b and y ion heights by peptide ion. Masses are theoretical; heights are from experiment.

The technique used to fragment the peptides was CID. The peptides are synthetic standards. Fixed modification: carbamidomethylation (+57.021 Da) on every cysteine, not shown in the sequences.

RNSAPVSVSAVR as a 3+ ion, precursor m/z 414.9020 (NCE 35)
x=136.079 y=1 b2^2; x=173.116 y=1 y3^2; x=175.119 y=2 y1; x=215.114 y=3 b4^2; x=216.632 y=1 y4^2;
x=263.640 y=35 b5^2; x=266.166 y=16 y5^2; x=271.151 y=1 b2; x=274.187 y=16 y2; x=309.682 y=28 y6^2;
x=313.174 y=19 b6^2; x=345.224 y=30 y3; x=356.690 y=29 b7^2; x=358.183 y=2 b3; x=359.216 y=1 y7^2;
x=406.225 y=45 b8^2; x=407.743 y=20 y8^2; x=429.220 y=24 b4; x=432.257 y=100 y4; x=443.261 y=1 y9^2;
x=449.741 y=46 b9^2; x=485.259 y=5 b10^2; x=486.777 y=1 y10^2; x=526.273 y=3 b5; x=531.325 y=17 y5;
x=534.793 y=5 b11^2; x=543.799 y=1 y11^2; x=618.357 y=29 y6; x=625.342 y=26 b6; x=712.374 y=12 b7;
x=717.425 y=1 y7; x=811.442 y=1 b8; x=814.478 y=1 y8; x=969.511 y=1 b10

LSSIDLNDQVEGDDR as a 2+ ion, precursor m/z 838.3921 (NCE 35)
x=288.155 y=1 b3; x=290.146 y=20 y2; x=401.239 y=4 b4; x=405.173 y=4 y3; x=462.194 y=48 y4;
x=467.199 y=1 y8^2; x=516.266 y=16 b5; x=524.221 y=3 y9^2; x=580.763 y=3 y10^2; x=591.237 y=76 y5;
x=629.350 y=11 b6; x=638.276 y=7 y11^2; x=690.305 y=40 y6; x=694.818 y=10 y12^2; x=738.334 y=28 y13^2;
x=743.393 y=9 b7; x=781.850 y=12 y14^2; x=818.364 y=34 y7; x=858.420 y=17 b8; x=933.391 y=55 y8;
x=986.479 y=8 b9; x=1047.434 y=100 y9; x=1085.547 y=16 b10; x=1160.518 y=59 y10; x=1214.590 y=23 b11;
x=1271.611 y=2 b12; x=1275.545 y=91 y11; x=1386.638 y=17 b13; x=1388.629 y=7 y12; x=1475.661 y=6 y13;
x=1501.665 y=5 b14; x=1562.693 y=1 y14

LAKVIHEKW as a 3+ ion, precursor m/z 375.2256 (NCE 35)
x=157.115 y=11 b3^2; x=167.100 y=1 y2^2; x=185.128 y=10 b2; x=205.097 y=6 y1; x=231.621 y=1 y3^2;
x=263.192 y=1 b5^2; x=300.150 y=7 y4^2; x=313.223 y=2 b3; x=331.721 y=7 b6^2; x=333.192 y=2 y2;
x=356.692 y=7 y5^2; x=396.242 y=1 b7^2; x=406.227 y=5 y6^2; x=412.292 y=2 b4; x=460.290 y=9 b8^2;
x=462.235 y=11 y3; x=470.274 y=100 y7^2; x=505.793 y=64 y8^2; x=525.376 y=2 b5; x=599.294 y=5 y4;
x=662.435 y=1 b6; x=712.378 y=2 y5; x=791.477 y=1 b7; x=811.446 y=3 y6

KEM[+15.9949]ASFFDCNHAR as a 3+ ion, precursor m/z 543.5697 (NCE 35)
x=175.119 y=10 y1; x=192.111 y=4 y3^2; x=238.612 y=1 b4^2; x=246.156 y=24 y2; x=258.145 y=5 b2;
x=282.128 y=1 b5^2; x=355.663 y=1 b6^2; x=383.215 y=31 y3; x=405.180 y=5 b3; x=429.197 y=3 b7^2;
x=476.217 y=6 b4; x=486.710 y=6 b8^2; x=497.258 y=38 y4; x=563.249 y=11 b5; x=566.726 y=2 b9^2;
x=612.764 y=17 y10^2; x=623.747 y=2 b10^2; x=657.289 y=45 y5; x=686.282 y=25 y11^2; x=692.276 y=26 b11^2;
x=710.318 y=63 b6; x=727.795 y=20 b12^2; x=750.803 y=100 y12^2; x=772.315 y=57 y6; x=857.386 y=10 b7;
x=919.384 y=19 y7; x=972.413 y=28 b8; x=1066.452 y=6 y8; x=1132.444 y=2 b9; x=1153.484 y=4 y9;
x=1224.521 y=2 y10; x=1246.487 y=3 b10

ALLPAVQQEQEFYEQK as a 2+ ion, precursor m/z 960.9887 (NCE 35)
x=275.171 y=1 y2; x=298.213 y=1 b3; x=395.265 y=1 b4; x=404.214 y=8 y3; x=466.302 y=4 b5;
x=550.748 y=1 y8^2; x=565.371 y=18 b6; x=567.277 y=20 y4; x=678.807 y=1 y10^2; x=693.429 y=7 b7;
x=714.346 y=21 y5; x=728.341 y=3 y11^2; x=763.860 y=1 y12^2; x=821.488 y=9 b8; x=843.388 y=14 y6;
x=868.928 y=100 y14^2; x=925.470 y=1 y15^2; x=950.531 y=8 b9; x=971.447 y=10 y7; x=1078.589 y=8 b10;
x=1100.490 y=19 y8; x=1207.632 y=13 b11; x=1228.548 y=26 y9; x=1354.700 y=17 b12; x=1356.607 y=44 y10;
x=1455.675 y=14 y11; x=1517.763 y=18 b13; x=1526.712 y=3 y12; x=1623.765 y=27 y13; x=1646.806 y=7 b14;
x=1736.849 y=1 y14; x=1774.865 y=4 b15

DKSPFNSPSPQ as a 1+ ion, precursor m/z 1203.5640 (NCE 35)
x=428.214 y=17 y4; x=515.246 y=12 y5; x=575.282 y=2 b5; x=629.289 y=7 y6; x=689.325 y=17 b6;
x=776.357 y=36 y7; x=873.410 y=100 y8; x=960.442 y=78 y9; x=1057.495 y=10 b10; x=1088.537 y=65 y10

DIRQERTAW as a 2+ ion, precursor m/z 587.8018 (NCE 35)
x=205.097 y=1 y1; x=229.118 y=1 b2; x=257.143 y=1 b4^2; x=267.145 y=1 y4^2; x=276.134 y=1 y2;
x=321.664 y=1 b5^2; x=377.182 y=1 y3; x=385.219 y=1 b3; x=399.714 y=1 b6^2; x=450.238 y=1 b7^2;
x=473.746 y=2 y7^2; x=485.757 y=1 b8^2; x=513.278 y=1 b4; x=530.288 y=100 y8^2; x=533.283 y=3 y4;
x=642.321 y=2 b5; x=662.326 y=1 y5; x=790.384 y=3 y6; x=798.422 y=1 b6; x=899.469 y=1 b7;
x=946.485 y=1 y7; x=970.506 y=1 b8; x=1059.569 y=1 y8

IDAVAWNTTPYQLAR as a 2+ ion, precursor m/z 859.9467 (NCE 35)
x=246.156 y=2 y2; x=300.155 y=7 b3; x=359.240 y=6 y3; x=399.224 y=6 b4; x=470.261 y=10 b5;
x=487.299 y=5 y4; x=625.320 y=2 y10^2; x=650.362 y=2 y5; x=656.340 y=23 b6; x=660.838 y=1 y11^2;
x=710.373 y=3 y12^2; x=745.891 y=4 y13^2; x=747.415 y=100 y6; x=770.383 y=11 b7; x=803.405 y=1 y14^2;
x=848.462 y=41 y7; x=871.431 y=3 b8; x=949.510 y=32 y8; x=972.479 y=17 b9; x=1063.553 y=56 y9;
x=1069.531 y=1 b10; x=1232.595 y=12 b11; x=1249.632 y=47 y10; x=1320.670 y=39 y11; x=1360.653 y=6 b12;
x=1419.738 y=1 y12; x=1473.737 y=4 b13; x=1490.775 y=1 y13; x=1544.774 y=5 b14; x=1605.802 y=1 y14

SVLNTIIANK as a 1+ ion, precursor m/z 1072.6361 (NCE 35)
x=332.193 y=7 y3; x=414.235 y=5 b4; x=445.277 y=100 y4; x=515.282 y=20 b5; x=558.361 y=28 y5;
x=628.366 y=42 b6; x=659.409 y=29 y6; x=741.451 y=23 b7; x=773.452 y=37 y7; x=812.488 y=13 b8;
x=886.536 y=58 y8; x=926.531 y=20 b9

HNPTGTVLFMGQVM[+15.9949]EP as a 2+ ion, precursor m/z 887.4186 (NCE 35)
x=252.109 y=1 b2; x=349.162 y=1 b3; x=392.149 y=4 y3; x=410.719 y=1 b8^2; x=450.210 y=1 b4;
x=491.217 y=3 y4; x=507.231 y=1 b5; x=549.774 y=1 b10^2; x=608.279 y=2 b6; x=619.276 y=3 y5;
x=642.314 y=3 b12^2; x=676.297 y=15 y6; x=691.848 y=4 b13^2; x=707.347 y=19 b7; x=807.338 y=28 y7;
x=829.887 y=100 b15^2; x=954.406 y=24 y8; x=967.500 y=31 b9; x=1067.490 y=17 y9; x=1098.540 y=40 b10;
x=1155.562 y=4 b11; x=1166.558 y=2 y10; x=1267.606 y=1 y11; x=1283.620 y=9 b12; x=1324.628 y=4 y12;
x=1382.688 y=14 b13; x=1522.728 y=3 y14; x=1529.724 y=8 b14; x=1658.766 y=1 b15

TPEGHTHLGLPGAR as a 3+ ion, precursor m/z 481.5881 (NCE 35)
x=152.092 y=1 y3^2; x=175.119 y=3 y1; x=199.108 y=8 b2; x=200.619 y=13 y4^2; x=246.156 y=2 y2;
x=257.161 y=2 y5^2; x=261.619 y=1 b5^2; x=303.178 y=6 y3; x=328.150 y=4 b3; x=342.214 y=7 y7^2;
x=380.672 y=25 b7^2; x=385.172 y=3 b4; x=400.230 y=100 y4; x=410.743 y=12 y8^2; x=437.214 y=47 b8^2;
x=461.267 y=25 y9^2; x=465.725 y=34 b9^2; x=513.314 y=40 y5; x=522.231 y=65 b5; x=522.267 y=65 b10^2;
x=529.796 y=12 y10^2; x=558.307 y=47 y11^2; x=570.336 y=80 y6; x=599.304 y=3 b12^2; x=622.828 y=76 y12^2;
x=623.278 y=76 b6; x=634.823 y=3 b13^2; x=671.355 y=24 y13^2; x=683.420 y=26 y7; x=760.337 y=14 b7;
x=820.479 y=3 y8; x=873.421 y=1 b8; x=921.526 y=2 y9; x=930.443 y=2 b9; x=1043.527 y=4 b10